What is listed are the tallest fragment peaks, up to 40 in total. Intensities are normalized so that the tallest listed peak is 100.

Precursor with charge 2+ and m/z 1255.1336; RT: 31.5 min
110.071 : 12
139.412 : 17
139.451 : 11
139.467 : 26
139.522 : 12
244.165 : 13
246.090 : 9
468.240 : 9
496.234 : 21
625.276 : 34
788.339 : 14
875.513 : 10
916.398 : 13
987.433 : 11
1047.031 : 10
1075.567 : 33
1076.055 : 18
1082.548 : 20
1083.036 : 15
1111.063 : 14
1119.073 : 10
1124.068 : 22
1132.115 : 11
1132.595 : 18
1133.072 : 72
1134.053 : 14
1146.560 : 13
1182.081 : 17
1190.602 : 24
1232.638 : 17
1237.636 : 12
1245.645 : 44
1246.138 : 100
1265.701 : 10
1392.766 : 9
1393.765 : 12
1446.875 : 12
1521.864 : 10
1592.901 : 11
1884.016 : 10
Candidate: ALNECNGDMDAAVKYLREKGIAK
Reliability: low
Fragment annotation: 1146.560 is b21²⁺; 1182.081 is b22²⁺; 1246.138 is precursor-H2O²⁺; 1446.875 is y13

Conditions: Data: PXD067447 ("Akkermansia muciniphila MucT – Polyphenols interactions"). The origin of the sample is Akkermansia muciniphila ATCC BAA-835. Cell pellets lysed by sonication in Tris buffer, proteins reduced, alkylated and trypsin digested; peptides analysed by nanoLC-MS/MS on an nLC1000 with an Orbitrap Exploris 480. Sample conditions: strain: MucT (ATCC BAA-835); material: cells; medium: basal medium; treatment: vehicle control; time: 21 h. Protein cleavage by trypsin. The measurements used Orbitrap Exploris 480 as the mass spectrometer and HCD for fragmentation.